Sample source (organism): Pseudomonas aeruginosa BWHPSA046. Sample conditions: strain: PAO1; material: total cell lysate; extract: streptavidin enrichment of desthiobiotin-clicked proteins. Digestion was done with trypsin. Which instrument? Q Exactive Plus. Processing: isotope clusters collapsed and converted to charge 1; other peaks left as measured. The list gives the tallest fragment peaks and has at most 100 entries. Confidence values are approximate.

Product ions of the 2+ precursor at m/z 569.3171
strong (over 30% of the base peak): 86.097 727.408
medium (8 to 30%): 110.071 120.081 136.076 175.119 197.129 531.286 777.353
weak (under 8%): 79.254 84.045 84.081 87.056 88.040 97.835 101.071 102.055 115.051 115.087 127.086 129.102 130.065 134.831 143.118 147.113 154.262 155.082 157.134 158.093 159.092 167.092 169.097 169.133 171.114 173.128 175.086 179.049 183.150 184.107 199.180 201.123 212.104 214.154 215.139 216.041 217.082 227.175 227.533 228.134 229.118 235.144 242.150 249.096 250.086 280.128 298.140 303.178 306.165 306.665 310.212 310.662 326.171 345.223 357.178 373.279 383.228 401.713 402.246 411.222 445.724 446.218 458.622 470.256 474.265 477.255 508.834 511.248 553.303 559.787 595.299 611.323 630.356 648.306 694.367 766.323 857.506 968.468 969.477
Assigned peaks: 175.119: y1 +R | 303.178: y3 +GA | 402.246: y4 +V | 531.286: y5 +E | 630.356: y6 +V | 727.408: y7 +P | 298.140: b3 +[Gln->pyro-Glu]-QSV | 411.222: b4 +L | 158.093: y1-NH3 | 280.128: b3-H2O | 84.045: a1 | 383.228: a4 | 169.133: internal PV-CO | 197.129: internal PV | 201.123: internal VE-CO | 228.134: internal VGA | 229.118: internal VE | 310.212: internal VLP | 326.171: internal PVE | 357.178: internal EVGA | 86.097: L/I immonium | 101.071: Q immonium | 102.055: E immonium
Suggested sequence: [Gln->pyro-Glu]-QSVLPVEVGAR
Confidence: 0.99
Modified residues: cyclisation to pyroglutamate on the N-terminus
Calculated mass: 1136.6190 Da
Explained intensity: 60%
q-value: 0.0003
Precursor neutral mass: 1136.620 Da